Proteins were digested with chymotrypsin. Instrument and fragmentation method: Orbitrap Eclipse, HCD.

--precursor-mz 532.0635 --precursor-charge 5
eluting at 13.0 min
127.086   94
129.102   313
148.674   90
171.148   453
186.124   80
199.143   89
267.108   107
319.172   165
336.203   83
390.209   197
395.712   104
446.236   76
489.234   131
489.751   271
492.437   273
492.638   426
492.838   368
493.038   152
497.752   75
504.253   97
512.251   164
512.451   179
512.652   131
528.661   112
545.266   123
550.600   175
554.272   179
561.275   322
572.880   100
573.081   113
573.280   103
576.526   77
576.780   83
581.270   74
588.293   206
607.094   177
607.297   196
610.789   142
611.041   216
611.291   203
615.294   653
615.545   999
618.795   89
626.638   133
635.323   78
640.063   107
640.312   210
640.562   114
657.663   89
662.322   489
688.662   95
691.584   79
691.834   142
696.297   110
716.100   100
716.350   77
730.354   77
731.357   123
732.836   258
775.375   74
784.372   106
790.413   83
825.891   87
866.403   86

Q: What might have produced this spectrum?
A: VVHEKADDLGKGGNEESTKTGNAGSR - 0.99

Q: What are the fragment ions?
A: 662.32 y7; 171.15 a2; 492.64 y24^5 M+1; 492.84 y24^5 M+2; 561.28 y6; 492.44 y24^5; 489.75 y10^2; 732.84 y15^2; 588.29 y18^3; 390.21 y4; 554.27 y11^2; 512.45 y25^5 M+1; 550.60 y17^3; 319.17 y3; 512.25 y25^5; 493.04 y24^5 M+3; 626.64 y19^3; 512.65 y25^5 M+2; 545.27 y11-18^2; 731.36 y22^3; 528.66 parent-17^5; 395.71 y8^2; 504.25 y5; 688.66 y21^3; 618.80 y12^2; 199.14 b2; 790.41 y8; 336.20 b3; 446.24 y9^2